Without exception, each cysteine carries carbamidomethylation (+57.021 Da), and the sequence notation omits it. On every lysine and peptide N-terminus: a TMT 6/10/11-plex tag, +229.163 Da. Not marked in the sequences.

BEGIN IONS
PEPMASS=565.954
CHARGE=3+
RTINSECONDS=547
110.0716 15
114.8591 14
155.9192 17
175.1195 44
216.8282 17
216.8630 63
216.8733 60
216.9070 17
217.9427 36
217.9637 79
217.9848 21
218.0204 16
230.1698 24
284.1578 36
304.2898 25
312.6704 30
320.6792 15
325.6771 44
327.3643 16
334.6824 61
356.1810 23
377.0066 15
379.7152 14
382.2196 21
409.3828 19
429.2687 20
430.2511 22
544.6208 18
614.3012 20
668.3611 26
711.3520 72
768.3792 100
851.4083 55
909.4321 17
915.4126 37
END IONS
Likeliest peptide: AEHTLM(+15.99)GPGGSTHR (prob. 99%)
Mods: oxidation on M6
Cleavages seen: 8 of 13
Species: Rattus norvegicus
Stretches of unproven order: A1-E2, G9-H13
Labelled peaks: 110.07 = imm H; 175.12 = y1; 230.17 = tag ion; 284.16 = b3 2+; 325.68 = b4-H2O 2+; 334.68 = b4 2+; 356.18 = y7 2+; 382.22 = b5-H2O 2+; 430.25 = b2; 544.62 = precursor-CH4SO 3+; 614.30 = y6; 668.36 = b4; 711.35 = y7; 768.38 = y8; 851.41 = y9-CH4SO; 915.41 = y9

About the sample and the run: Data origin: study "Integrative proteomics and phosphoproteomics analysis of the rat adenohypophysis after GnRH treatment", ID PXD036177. The sample comes from Rattus norvegicus. Proteolysis was carried out with trypsin. Note that the data were acquired on Q Exactive HF with HCD fragmentation.